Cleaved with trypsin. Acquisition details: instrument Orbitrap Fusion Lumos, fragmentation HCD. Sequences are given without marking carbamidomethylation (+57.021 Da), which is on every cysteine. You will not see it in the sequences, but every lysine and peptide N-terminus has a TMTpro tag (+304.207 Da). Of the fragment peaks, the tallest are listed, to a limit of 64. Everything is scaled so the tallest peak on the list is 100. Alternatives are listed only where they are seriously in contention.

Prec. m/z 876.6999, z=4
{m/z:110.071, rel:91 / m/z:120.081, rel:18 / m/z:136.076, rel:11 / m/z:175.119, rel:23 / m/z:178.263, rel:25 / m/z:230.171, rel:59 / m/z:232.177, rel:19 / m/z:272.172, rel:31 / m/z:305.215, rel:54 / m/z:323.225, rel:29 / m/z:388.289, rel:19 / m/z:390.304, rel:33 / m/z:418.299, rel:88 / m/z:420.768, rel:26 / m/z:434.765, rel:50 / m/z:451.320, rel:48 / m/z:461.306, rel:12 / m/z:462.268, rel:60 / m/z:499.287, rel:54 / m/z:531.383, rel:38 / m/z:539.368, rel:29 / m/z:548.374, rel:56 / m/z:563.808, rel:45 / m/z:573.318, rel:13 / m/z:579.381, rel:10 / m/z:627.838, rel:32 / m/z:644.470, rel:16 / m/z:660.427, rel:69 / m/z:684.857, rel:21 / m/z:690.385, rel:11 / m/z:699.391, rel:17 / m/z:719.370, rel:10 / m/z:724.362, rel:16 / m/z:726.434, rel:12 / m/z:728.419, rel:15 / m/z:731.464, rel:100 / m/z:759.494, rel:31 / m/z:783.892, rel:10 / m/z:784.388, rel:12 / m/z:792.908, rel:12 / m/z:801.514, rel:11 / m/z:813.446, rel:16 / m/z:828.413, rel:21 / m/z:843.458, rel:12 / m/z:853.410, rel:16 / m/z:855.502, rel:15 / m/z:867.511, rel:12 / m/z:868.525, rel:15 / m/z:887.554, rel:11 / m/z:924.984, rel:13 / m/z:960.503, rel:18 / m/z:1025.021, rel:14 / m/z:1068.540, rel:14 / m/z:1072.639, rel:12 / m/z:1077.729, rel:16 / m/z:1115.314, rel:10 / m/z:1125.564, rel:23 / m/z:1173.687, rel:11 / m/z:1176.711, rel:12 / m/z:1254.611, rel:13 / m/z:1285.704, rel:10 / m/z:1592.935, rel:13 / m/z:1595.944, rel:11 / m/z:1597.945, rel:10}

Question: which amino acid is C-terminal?
Arginine (R)

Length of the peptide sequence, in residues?
Its length is 25 residues.

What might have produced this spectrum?
LLEAHEEQNSEAYTEAVKEFDSISR
Reliability: 99%
Close rivals: none close

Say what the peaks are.
110.071	H immonium
120.081	F immonium
136.076	Y immonium
175.119	y1
305.215	intact tag
390.304	a1
418.299	b1
434.765	b5 2+
462.268	y4
499.287	b6 2+
531.383	b2
563.808	b7 2+
627.838	b8 2+
660.427	b3
684.857	b9 2+
719.370	b10-H2O 2+
724.362	y6
728.419	y10 2+
731.464	b4
783.892	b11-H2O 2+
784.388	b11-NH3 2+
828.413	b12 2+
843.458	y12 2+
853.410	y7
868.525	b5
924.984	y13 2+
960.503	y14 2+
1025.021	y15 2+
1068.540	y16 2+
1125.564	y17 2+
1285.704	y8

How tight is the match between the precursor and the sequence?
The deviation from the calculated m/z of 876.7001 is -0.2 ppm.

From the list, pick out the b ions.
b1, b2, b3, b4, b5, b6, b7, b8, b9 and b12.

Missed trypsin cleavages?
The sequence shows 1: after K18.

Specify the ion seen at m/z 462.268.
The annotation at m/z 462.268 is y4, which stands for the last 4 residues (SISR), charge 1+.